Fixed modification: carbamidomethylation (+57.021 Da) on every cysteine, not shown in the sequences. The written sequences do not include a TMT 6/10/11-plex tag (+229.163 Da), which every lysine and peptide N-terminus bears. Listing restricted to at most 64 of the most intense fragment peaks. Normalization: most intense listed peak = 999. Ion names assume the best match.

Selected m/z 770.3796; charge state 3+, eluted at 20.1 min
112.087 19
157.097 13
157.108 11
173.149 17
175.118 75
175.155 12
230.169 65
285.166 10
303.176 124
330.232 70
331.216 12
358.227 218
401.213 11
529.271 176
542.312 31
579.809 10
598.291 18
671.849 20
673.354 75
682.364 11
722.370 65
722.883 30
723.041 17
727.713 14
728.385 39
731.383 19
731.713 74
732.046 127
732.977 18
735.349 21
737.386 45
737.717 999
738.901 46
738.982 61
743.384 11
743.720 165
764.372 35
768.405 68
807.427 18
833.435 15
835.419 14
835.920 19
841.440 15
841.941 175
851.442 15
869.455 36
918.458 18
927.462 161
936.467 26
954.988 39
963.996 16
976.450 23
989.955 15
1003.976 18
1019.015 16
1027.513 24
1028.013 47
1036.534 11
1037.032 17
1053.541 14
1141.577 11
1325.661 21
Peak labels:
- y1 +R, 175.118
- y2 +Q, 303.176
- y4 +PE, 529.271
- y17++, 976.450
- b1 +Q, 358.227
- b3 +PS, 542.312
- b5 +PE, 768.405
- b6 +T, 869.455
- b8 +PS, 1053.541
- b12++, 738.901
- b13++ +H, 807.427
- b16++ +S[+79.9663]PE, 1003.976
- y1-H2O, 157.108
- y2-H2O, 285.166
- y5-H3PO4, 598.291
- y6-H3PO4, 735.349
- y10-H3PO4++, 579.809
- y12-H3PO4++, 671.849
- y13-H3PO4++, 722.370
- y15-H3PO4++, 835.419
- y17-H3PO4++, 927.462
- b6-H2O, 851.442
- b14-H3PO4++, 841.941
- b16-H3PO4++, 954.988
- b17-H3PO4++, 1019.015
- a1, 330.232
- precursor-H3PO4+++, 737.717
- precursor-H2O+++, 764.372
- imm(R-NH3), 112.087
- cleaved tag, 230.169
- y15-H3PO4++ iso1, 835.920
Peptide candidates:
#1 QPSPETPSPLGRHS[+79.9663]PEQR: 99%
Molecular formula: C92[13C]4H155N29[15N]O34P
Calculated mass: 2308.1164 Da
Intensity explained: 72%
Measured neutral mass: 2308.117 Da

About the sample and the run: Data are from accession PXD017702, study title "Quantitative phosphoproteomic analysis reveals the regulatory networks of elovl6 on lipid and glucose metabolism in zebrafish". Sample species: Danio rerio. Sample details: material: liver; extract: IMAC phosphopeptide enrichment; tmt mix: wild type and elovl6 knockout livers. Proteins were subjected to digestion with trypsin. Tandem mass spectra were obtained on Q Exactive Plus by means of HCD fragmentation.